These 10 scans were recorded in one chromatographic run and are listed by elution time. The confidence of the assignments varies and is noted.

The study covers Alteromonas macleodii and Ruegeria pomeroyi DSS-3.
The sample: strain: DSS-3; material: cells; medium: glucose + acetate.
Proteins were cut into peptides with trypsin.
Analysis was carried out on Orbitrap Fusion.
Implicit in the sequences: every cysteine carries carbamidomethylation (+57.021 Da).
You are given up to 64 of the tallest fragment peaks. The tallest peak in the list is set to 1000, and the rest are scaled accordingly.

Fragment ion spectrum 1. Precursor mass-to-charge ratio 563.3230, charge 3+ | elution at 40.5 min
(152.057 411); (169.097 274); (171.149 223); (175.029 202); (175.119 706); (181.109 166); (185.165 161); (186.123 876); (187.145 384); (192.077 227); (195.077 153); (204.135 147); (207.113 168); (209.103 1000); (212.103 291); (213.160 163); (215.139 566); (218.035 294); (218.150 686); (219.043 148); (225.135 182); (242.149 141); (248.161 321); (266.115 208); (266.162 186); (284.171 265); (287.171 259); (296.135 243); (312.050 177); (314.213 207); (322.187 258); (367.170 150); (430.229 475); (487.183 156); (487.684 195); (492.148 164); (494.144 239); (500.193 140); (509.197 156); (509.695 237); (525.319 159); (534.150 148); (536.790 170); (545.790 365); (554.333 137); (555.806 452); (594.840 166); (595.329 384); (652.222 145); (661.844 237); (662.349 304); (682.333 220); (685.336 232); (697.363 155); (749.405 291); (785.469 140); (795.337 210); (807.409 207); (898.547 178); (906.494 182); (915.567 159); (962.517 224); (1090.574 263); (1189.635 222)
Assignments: b(2) at 186.123, y(13)²⁺ at 595.329, y(12)²⁺ at 545.790, y(7) at 749.405, b(2)-NH3 at 169.097, y(2) at 284.171, y(12) at 1090.574, b(3) at 287.171, internal SHA at 296.135, y(10) at 962.517, y(13) at 1189.635, y(2)-H2O at 266.162, y(12)-H2O²⁺ at 536.790, y(5) at 525.319, internal SHAA at 367.170, internal AAV at 242.149
Proposed peptides:
  GKTLVVGAGGVSHAAVHK: 0.90
Molecular formula: C74H126N24O21
Cleavages seen: 8 of 17
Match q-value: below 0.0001
Protein: Saccharopine dehydrogenase (SPO0601, Q5LVU4)
Observed mass: 1686.947 Da
Order not fixed by the main ion series: G1-K2, L4-V5, G7-A8, G9-V11, S12-H13, A14-V16, H17-K18

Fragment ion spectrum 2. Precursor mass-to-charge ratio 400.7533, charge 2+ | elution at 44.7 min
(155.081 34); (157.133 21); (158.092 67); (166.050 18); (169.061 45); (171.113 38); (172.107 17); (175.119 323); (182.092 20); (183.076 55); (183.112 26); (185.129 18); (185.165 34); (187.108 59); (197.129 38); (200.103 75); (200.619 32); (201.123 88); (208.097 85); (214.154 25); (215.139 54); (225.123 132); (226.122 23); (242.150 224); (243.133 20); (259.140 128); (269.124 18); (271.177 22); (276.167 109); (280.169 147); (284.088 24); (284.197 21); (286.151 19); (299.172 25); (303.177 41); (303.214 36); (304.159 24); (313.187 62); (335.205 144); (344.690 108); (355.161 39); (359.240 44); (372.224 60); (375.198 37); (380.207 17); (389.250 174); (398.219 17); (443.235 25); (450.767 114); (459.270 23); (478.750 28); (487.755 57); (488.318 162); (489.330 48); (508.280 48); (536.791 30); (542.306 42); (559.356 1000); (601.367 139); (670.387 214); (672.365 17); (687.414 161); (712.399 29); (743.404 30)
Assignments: y(5) at 559.356, y(1) at 175.119, b(2) at 242.150, y(6)-NH3 at 670.387, y(3) at 389.250, y(4) at 488.318, y(6) at 687.414, y(6)-H2O²⁺ at 335.205, b(2)-NH3 at 225.123, y(2)-NH3 at 259.140, y(2) at 276.167, internal QA at 200.103, y(1)-NH3 at 158.092, b(3) at 313.187, y(3)-NH3 at 372.224, internal IT at 215.139, internal AV at 171.113, internal IT-H2O at 197.129, internal QAV at 299.172, a(2) at 214.154, y(5)-H2O²⁺ at 271.177, internal AVI at 284.197, internal QA-CO at 172.107
Proposed peptides:
  LQAVITR: 0.99
Molecular formula: C35H65N11O10
Cleavages seen: 6 of 6
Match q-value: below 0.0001
Protein: tRNA-2-methylthio-N(6)-dimethylallyladenosine synthase (miaB, Q5LLM0)
Observed mass: 799.492 Da
Order not fixed by the main ion series: none

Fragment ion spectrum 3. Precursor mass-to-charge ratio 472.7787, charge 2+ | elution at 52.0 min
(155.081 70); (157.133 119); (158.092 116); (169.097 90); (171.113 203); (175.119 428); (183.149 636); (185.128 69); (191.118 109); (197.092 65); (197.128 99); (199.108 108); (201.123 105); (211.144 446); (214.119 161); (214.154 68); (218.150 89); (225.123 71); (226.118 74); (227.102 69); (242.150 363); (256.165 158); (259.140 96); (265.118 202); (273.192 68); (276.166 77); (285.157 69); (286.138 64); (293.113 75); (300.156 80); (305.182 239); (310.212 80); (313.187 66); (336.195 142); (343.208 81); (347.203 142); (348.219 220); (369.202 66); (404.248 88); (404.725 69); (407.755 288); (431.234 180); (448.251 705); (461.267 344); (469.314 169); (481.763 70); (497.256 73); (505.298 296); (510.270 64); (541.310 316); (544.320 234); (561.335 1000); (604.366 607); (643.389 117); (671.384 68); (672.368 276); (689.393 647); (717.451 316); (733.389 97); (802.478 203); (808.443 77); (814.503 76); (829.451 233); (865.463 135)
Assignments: y(5) at 561.335, y(4) at 448.251, y(6) at 689.393, y(1) at 175.119, y(6)-NH3 at 672.368, y(7) at 802.478, b(3) at 256.165, y(3) at 347.203, y(6)-H2O²⁺ at 336.195, y(1)-NH3 at 158.092, y(2)-NH3 at 259.140, y(2) at 276.166, y(6)-H2O at 671.384, internal ALQ at 313.187
Proposed peptides:
  AALQITATR: 0.99
Molecular formula: C40H73N13O13
Cleavages seen: 7 of 8
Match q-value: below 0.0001
Protein: 6,7-dimethyl-8-ribityllumazine synthase (ribH-1, Q5LX59)
Observed mass: 943.543 Da
Order not fixed by the main ion series: none
Likely co-fragmented peptide: VNAIGPGPTLQGHR, 3+, precursor 472.93. Ions: b(2) at 214.119, b(3) at 285.157, y(3) at 369.202, y(4) at 497.256, y(7) at 808.443, y(8) at 865.463

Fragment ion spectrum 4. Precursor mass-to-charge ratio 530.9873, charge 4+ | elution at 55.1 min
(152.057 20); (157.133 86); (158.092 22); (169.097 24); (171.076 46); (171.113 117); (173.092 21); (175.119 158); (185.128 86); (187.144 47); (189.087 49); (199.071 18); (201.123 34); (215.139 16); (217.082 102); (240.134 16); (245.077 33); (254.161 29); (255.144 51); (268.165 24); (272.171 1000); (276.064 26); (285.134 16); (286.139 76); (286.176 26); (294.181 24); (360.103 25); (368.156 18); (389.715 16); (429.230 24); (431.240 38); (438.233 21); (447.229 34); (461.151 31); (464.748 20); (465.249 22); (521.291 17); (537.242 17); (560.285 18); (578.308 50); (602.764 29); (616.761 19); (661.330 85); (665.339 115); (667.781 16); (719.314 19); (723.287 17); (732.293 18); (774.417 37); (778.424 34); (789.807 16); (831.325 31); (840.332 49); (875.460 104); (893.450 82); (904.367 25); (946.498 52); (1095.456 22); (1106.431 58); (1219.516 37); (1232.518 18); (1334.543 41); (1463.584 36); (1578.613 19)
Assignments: y(2) at 272.171, y(1) at 175.119, b(2) at 171.113, y(2)-NH3 at 255.144, internal TDED at 461.151, y(2)-H2O at 254.161, internal DED at 360.103, y(1)-NH3 at 158.092, y(6) at 719.314
Proposed peptides:
  AVTDEDLSDRYHTACDPR: 0.60
Observed mass: 2119.920 Da
Likely co-fragmented peptide: IATLTEHFK, 2+, precursor 530.30. Ions: b(2) at 185.128, b(3) at 286.176, y(2) at 294.181, y(3) at 431.240, y(4) at 560.285, y(5) at 661.330, y(6) at 774.417, y(7) at 875.460, y(8) at 946.498

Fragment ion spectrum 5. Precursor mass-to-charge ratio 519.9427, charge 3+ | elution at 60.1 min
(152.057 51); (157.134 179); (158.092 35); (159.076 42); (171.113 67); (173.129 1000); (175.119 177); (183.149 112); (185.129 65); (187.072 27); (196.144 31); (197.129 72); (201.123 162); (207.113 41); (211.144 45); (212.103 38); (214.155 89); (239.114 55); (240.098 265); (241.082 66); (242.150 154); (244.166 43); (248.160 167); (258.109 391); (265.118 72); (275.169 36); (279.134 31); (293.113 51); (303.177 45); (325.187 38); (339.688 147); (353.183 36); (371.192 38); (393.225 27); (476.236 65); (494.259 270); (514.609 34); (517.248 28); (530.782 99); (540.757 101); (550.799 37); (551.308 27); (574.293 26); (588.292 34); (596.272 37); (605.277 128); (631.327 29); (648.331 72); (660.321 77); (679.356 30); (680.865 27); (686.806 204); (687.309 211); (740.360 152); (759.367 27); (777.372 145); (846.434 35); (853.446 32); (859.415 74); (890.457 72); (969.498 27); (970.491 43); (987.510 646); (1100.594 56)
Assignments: a(2) at 173.129, y(8) at 987.510, internal EQ at 258.109, y(8)²⁺ at 494.259, internal EQ-H2O at 240.098, y(2) at 248.160, b(2) at 201.123, internal QI at 242.150, internal PIEERD at 740.360, y(6) at 777.372, internal IP-CO at 183.149, internal QI-CO at 214.155, y(5) at 648.331, y(7) at 890.457, y(9) at 1100.594, internal IP at 211.144, y(8)-NH3 at 970.491, internal IEQ at 371.192, y(9)²⁺ at 550.799, internal IEQ-H2O at 353.183, y(11)²⁺ at 679.356, y(8)-H2O at 969.498, y(6)-H2O at 759.367
Proposed peptides:
  SIEQIPIEERDTK: 0.99
Molecular formula: C66H112N18O25
Cleavages seen: 7 of 12
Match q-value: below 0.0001
Observed mass: 1556.806 Da
Order not fixed by the main ion series: S1-I2, E3-Q4, E9-D11, T12-K13

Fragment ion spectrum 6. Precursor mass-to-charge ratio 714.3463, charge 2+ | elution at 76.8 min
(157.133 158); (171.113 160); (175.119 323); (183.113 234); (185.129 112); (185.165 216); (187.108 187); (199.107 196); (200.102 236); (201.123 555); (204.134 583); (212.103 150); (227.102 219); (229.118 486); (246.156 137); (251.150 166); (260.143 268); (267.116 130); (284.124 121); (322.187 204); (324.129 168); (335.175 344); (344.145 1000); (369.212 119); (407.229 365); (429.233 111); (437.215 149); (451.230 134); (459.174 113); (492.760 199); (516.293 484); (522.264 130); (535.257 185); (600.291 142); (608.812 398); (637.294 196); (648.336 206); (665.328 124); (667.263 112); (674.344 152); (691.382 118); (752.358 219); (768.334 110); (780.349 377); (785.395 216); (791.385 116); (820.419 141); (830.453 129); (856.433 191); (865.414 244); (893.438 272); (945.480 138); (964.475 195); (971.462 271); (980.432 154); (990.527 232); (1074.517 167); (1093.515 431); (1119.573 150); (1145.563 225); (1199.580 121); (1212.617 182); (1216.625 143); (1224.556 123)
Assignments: b(3) at 344.145, y(2) at 204.134, a(2) at 201.123, b(2) at 229.118, b(10) at 1093.515, b(7) at 780.349, y(3) at 335.175, b(8) at 893.438, y(9) at 971.462, internal MK at 260.143, a(7) at 752.358, y(7) at 785.395, y(6) at 648.336, internal AHL at 322.187, b(9) at 964.475, y(8) at 856.433, y(2)-NH3 at 187.108, y(5) at 535.257, internal DAH at 324.129, internal HL at 251.150, internal LA-CO at 157.133, internal LDAH at 437.215, y(11)²⁺ at 600.291, internal HLAE at 451.230, b(11) at 1224.556, y(11) at 1199.580, internal DDLD at 459.174, internal LA at 185.129
Proposed peptides:
  LDDLDAHLAEMKG: 0.99
Molecular formula: C60H98N16O22S
Cleavages seen: 10 of 12
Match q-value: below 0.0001
Protein: 2-hydroxychromene-2-carboxylate isomerase (nahD, Q5LNP5)
Observed mass: 1426.678 Da
Order not fixed by the main ion series: L1-D2, K12-G13

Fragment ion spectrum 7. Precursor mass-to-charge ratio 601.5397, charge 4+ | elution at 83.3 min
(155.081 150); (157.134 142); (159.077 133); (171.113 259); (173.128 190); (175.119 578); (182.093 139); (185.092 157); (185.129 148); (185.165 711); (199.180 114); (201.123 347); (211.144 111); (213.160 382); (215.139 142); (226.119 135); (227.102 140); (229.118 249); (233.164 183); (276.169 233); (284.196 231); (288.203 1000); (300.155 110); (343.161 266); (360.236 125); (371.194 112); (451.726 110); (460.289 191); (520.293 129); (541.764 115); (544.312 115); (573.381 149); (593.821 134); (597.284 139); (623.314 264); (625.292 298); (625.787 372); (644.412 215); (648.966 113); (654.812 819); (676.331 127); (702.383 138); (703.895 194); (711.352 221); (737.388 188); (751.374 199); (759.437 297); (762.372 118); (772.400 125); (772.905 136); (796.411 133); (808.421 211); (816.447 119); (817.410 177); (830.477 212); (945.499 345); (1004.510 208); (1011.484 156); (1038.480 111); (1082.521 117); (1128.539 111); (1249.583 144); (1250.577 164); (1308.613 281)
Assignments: y(2) at 288.203, y(1) at 175.119, y(5) at 623.314, y(6) at 751.374, prec-NH3⁴⁺ at 597.284, b(2)-H2O at 182.093, y(12)-H2O²⁺ at 762.372
Proposed peptides:
  QAFISAEDKNFYTHQGYDLR: 0.30
  QAFISAEDKNFYTHQGYDIR: 0.30
Observed mass: 2402.130 Da
Likely co-fragmented peptide: LVAVLPEAGHDEGEVLR, 3+, precursor 601.99. Ions: b(2) at 213.160, b(3) at 284.196, y(6) at 702.383, y(7) at 817.410, y(9) at 1011.484, y(10) at 1082.521, y(12) at 1308.613

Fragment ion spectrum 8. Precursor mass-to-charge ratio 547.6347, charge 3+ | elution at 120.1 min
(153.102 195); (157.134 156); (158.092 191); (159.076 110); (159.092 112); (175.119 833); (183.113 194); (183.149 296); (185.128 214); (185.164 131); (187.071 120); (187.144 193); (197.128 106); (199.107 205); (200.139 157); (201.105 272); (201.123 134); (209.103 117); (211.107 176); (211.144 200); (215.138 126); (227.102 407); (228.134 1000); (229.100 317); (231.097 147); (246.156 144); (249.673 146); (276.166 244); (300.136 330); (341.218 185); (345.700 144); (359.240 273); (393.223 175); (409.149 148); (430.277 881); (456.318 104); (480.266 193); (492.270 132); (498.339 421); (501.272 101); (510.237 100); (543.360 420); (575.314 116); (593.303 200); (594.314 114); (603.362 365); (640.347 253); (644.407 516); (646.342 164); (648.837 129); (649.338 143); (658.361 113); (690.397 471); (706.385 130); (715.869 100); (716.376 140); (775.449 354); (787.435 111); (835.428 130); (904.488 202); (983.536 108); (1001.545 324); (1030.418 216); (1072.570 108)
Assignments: b(2) at 228.134, y(4) at 430.277, y(1) at 175.119, y(6) at 644.407, y(5) at 543.360, internal PE at 227.102, y(7) at 775.449, internal PMA at 300.136, y(9) at 1001.545, internal PM at 229.100, internal LP-CO at 183.149, y(3) at 359.240, internal PM-CO at 201.105, b(6) at 640.347, internal LA at 185.128, internal PE-CO at 199.107, y(8) at 904.488, y(11)-H2O²⁺ at 593.303, internal LP at 211.144, internal TL-CO at 187.144, y(1)-NH3 at 158.092, b(3) at 341.218, b(2)-NH3 at 211.107, a(2) at 200.139, internal LA-CO at 157.134, y(2) at 246.156, y(9)-H2O²⁺ at 492.270, internal TL at 215.138, y(9)-H2O at 983.536, internal TL-H2O at 197.128, y(9)²⁺ at 501.272
Proposed peptides:
  LNLPMAPEMTLAIAR: 0.99
Molecular formula: C72H125N19O20S2
Cleavages seen: 11 of 14
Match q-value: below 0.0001
Protein: Transglycosylase, Slt family (SPO3555, Q5LMK8)
Observed mass: 1639.882 Da
Order not fixed by the main ion series: L1-N2, P4-A6

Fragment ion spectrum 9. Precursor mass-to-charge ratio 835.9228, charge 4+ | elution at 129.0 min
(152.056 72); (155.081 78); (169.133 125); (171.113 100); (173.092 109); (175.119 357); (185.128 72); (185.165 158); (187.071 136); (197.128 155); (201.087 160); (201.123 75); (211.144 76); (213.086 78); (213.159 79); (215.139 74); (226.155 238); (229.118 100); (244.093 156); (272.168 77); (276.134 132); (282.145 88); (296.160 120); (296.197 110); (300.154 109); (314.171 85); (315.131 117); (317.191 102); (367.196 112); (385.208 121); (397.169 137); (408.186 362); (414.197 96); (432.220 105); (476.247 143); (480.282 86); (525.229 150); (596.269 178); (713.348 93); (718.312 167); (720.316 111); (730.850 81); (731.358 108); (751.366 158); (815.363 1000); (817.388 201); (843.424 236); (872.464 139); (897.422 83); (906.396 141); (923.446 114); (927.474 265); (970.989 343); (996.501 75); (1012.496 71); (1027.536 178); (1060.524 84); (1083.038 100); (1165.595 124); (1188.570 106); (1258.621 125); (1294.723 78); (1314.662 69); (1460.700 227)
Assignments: y(1) at 175.119, y(17)²⁺ at 970.989, y(16)²⁺ at 927.474, y(14)²⁺ at 843.424, y(12) at 1460.700, y(18)²⁺ at 1027.536, b(6)-H2O at 596.269, b(5)-H2O at 525.229, y(4) at 476.247, y(7) at 906.396, b(4)-H2O at 397.169, b(2) at 187.071, internal DQA at 315.131, b(9)-H2O at 923.446, y(6) at 720.316, b(3) at 300.154, y(12)²⁺ M+1 at 731.358, y(19)-NH3²⁺ at 1083.038, internal GLDQ at 414.197, b(7) at 713.348, b(3)-H2O at 282.145, y(12)²⁺ at 730.850, b(10) at 1012.496, y(23)²⁺ at 1314.662
Proposed peptides:
  EGLDQAVLDAFQISPAPKPDLTKWEDVSDR: 0.90
Molecular formula: C148H230N38O50
Cleavages seen: 13 of 29
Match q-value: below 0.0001
Protein: CTP synthase (pyrG, Q5LTV0)
Observed mass: 3339.662 Da
Order not fixed by the main ion series: E1-G2, D4-V7, L8-A10, F11-Q12, P15-A16, P17-K18, P19-K23, E25-D26, V27-D29

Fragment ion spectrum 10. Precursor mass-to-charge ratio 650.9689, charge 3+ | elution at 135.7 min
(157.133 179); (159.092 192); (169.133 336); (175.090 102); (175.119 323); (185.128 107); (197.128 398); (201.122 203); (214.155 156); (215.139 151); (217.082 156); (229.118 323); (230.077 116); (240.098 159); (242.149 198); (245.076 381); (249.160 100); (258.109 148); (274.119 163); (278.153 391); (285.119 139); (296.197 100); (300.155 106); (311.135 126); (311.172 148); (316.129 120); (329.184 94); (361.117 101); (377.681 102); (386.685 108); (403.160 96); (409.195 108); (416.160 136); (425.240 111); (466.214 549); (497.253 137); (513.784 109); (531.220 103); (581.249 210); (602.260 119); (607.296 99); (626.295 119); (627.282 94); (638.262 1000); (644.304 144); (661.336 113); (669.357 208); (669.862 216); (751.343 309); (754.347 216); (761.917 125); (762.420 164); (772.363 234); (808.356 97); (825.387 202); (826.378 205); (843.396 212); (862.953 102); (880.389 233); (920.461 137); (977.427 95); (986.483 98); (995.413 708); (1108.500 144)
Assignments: y(6) at 638.262, y(9) at 995.413, y(4) at 466.214, y(2) at 278.153, internal DE at 245.076, internal ID at 229.118, y(7) at 751.343, b(6) at 772.363, y(8) at 880.389, b(6)-H2O at 754.347, b(7) at 843.396, y(5) at 581.249, b(7)-NH3 at 826.378, internal IS at 201.122, b(7)-H2O at 825.387, b(2) at 242.149, W immonium at 159.092, internal AI-CO at 157.133, internal SW at 274.119, internal EQ-H2O at 240.098, a(2) at 214.155, internal DE-CO at 217.082, b(3)-H2O at 311.172, internal EQ at 258.109, b(5) at 644.304, y(10) at 1108.500, b(4)-H2O at 497.253, internal WE at 316.129, b(5)-H2O at 626.295, internal GDG at 230.077, y(3) at 409.195, internal AI at 185.128, internal AID at 300.155, internal SWEQ at 531.220, internal GDGM at 361.117, internal SWE at 403.160, b(5)-NH3 at 627.282, b(3) at 329.184
Proposed peptides:
  QISWEQAIDEIGDGMMK: 0.99
Molecular formula: C83H131N21O29S2
Cleavages seen: 13 of 16
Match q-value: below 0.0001
Protein: Formate dehydrogenase, alpha subunit, putative (SPO1796, Q5LSH2)
Observed mass: 1949.885 Da
Order not fixed by the main ion series: Q1-I2, W4-E5, M16-K17